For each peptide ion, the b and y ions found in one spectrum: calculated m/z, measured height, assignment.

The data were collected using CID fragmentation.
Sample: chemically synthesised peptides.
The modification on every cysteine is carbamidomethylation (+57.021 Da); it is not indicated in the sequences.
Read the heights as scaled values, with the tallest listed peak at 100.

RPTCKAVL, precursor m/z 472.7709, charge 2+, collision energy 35
231.170 -> 8 y2, 254.161 -> 10 b2, 258.123 -> 1 b4 2+, 295.670 -> 1 y5 2+, 302.207 -> 1 y3, 322.171 -> 4 b5 2+
346.194 -> 1 y6 2+, 355.209 -> 3 b3, 357.689 -> 25 b6 2+, 407.224 -> 100 b7 2+, 430.302 -> 1 y4, 515.240 -> 9 b4
590.333 -> 1 y5, 643.334 -> 28 b5, 691.381 -> 1 y6, 714.372 -> 20 b6, 788.433 -> 2 y7, 813.440 -> 2 b7

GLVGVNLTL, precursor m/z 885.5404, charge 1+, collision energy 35
327.203 -> 3 b4, 426.271 -> 8 b5, 460.277 -> 8 y4, 540.314 -> 12 b6, 559.345 -> 3 y5, 616.366 -> 16 y6
653.398 -> 78 b7, 715.435 -> 29 y7, 754.446 -> 100 b8

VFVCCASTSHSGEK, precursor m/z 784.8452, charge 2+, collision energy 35
247.144 -> 16 b2, 276.155 -> 3 y2, 333.177 -> 6 y3, 346.213 -> 7 b3, 373.177 -> 2 y7 2+, 416.693 -> 4 y8 2+
420.209 -> 19 y4, 452.212 -> 2 y9 2+, 506.243 -> 5 b4, 532.227 -> 5 y10 2+, 557.268 -> 15 y5, 575.244 -> 8 b10 2+
612.243 -> 60 y11 2+, 618.760 -> 8 b11 2+, 644.300 -> 27 y6, 647.271 -> 1 b12 2+, 661.777 -> 100 y12 2+, 666.274 -> 9 b5
711.792 -> 5 b13 2+, 735.311 -> 40 y13 2+, 737.311 -> 18 b6, 745.348 -> 43 y7, 824.343 -> 3 b7, 832.380 -> 39 y8
903.417 -> 36 y9, 925.391 -> 4 b8, 1012.423 -> 3 b9, 1063.447 -> 48 y10, 1149.482 -> 10 b10, 1223.478 -> 31 y11
1236.514 -> 8 b11, 1293.535 -> 2 b12, 1322.546 -> 16 y12, 1422.578 -> 12 b13, 1469.615 -> 1 y13

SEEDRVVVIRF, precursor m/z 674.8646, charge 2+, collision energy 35
217.082 -> 2 b2, 309.130 -> 1 b5 2+, 317.208 -> 1 y5 2+, 322.187 -> 6 y2, 346.124 -> 1 b3, 358.664 -> 1 b6 2+
408.198 -> 1 b7 2+, 435.271 -> 7 y3, 444.793 -> 100 y7 2+, 457.733 -> 1 b8 2+, 461.151 -> 3 b4, 502.306 -> 64 y8 2+
514.275 -> 2 b9 2+, 534.340 -> 17 y4, 566.827 -> 63 y9 2+, 592.325 -> 41 b10 2+, 617.253 -> 10 b5, 631.349 -> 5 y10 2+
633.408 -> 18 y5, 716.321 -> 3 b6, 732.477 -> 20 y6, 815.389 -> 14 b7, 888.578 -> 1 y7, 914.458 -> 23 b8
1027.542 -> 18 b9, 1183.643 -> 1 b10

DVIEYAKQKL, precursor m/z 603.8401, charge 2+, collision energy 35
215.103 -> 31 b2, 260.197 -> 11 y2, 294.197 -> 1 y5 2+, 328.187 -> 19 b3, 375.729 -> 5 y6 2+, 388.255 -> 7 y3
410.216 -> 1 b7 2+, 440.250 -> 14 y7 2+, 457.229 -> 30 b4, 474.245 -> 8 b8 2+, 496.792 -> 100 y8 2+, 516.350 -> 23 y4
538.293 -> 40 b9 2+, 546.327 -> 42 y9 2+, 587.388 -> 38 y5, 620.293 -> 21 b5, 691.330 -> 16 b6, 750.451 -> 67 y6
819.425 -> 6 b7, 879.493 -> 59 y7, 947.483 -> 32 b8, 992.578 -> 25 y8, 1075.578 -> 7 b9, 1091.646 -> 1 y9

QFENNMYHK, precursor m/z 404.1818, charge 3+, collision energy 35
147.113 -> 6 y1, 224.121 -> 2 y3 2+, 276.134 -> 3 b2, 284.172 -> 4 y2, 289.641 -> 7 y4 2+, 346.663 -> 24 y5 2+
403.684 -> 6 y6 2+, 447.235 -> 28 y3, 468.206 -> 100 y7 2+, 519.220 -> 5 b4, 532.716 -> 11 b8 2+, 541.740 -> 14 y8 2+
578.276 -> 8 y4, 633.263 -> 6 b5, 692.318 -> 1 y5, 806.361 -> 1 y6, 927.367 -> 1 b7